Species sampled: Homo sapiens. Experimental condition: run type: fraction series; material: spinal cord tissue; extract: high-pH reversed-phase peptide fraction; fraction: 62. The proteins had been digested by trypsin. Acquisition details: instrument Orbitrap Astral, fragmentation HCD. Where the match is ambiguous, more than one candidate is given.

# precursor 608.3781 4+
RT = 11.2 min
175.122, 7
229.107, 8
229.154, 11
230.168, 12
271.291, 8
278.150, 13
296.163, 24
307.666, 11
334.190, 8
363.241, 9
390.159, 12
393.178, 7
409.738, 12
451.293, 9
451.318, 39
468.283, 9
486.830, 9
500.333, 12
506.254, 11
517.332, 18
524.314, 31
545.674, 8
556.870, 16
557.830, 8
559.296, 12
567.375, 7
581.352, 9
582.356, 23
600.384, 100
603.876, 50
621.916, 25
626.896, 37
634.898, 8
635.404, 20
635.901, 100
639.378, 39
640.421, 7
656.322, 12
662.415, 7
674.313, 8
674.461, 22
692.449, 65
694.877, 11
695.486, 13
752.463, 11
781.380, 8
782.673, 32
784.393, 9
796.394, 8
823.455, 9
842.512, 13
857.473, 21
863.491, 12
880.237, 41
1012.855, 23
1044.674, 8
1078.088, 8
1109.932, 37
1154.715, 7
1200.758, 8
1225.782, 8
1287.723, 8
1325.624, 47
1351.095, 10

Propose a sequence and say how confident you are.
1. [TMTpro]-K[TMTpro]YVISAIPPTLGMK[TMTpro] - near certain, 99%

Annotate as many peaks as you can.
451.318	y1
582.356	y2
639.378	y3
752.463	y4
524.314	y7++
500.333	b3++
556.870	b4++
600.384	b5++
635.901	b6++
692.449	b7++
626.896	b6-H2O++
603.876	p-H2O++++

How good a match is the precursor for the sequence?
We calculate m/z 608.3798, so the error is -2.8 ppm.

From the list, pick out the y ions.
y1, y2, y3, y4 and y7.

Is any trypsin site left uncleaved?
1, C-terminal to K1.

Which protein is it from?
Amine oxidase [flavin-containing] B (MAOB, P27338), residues 258 to 271.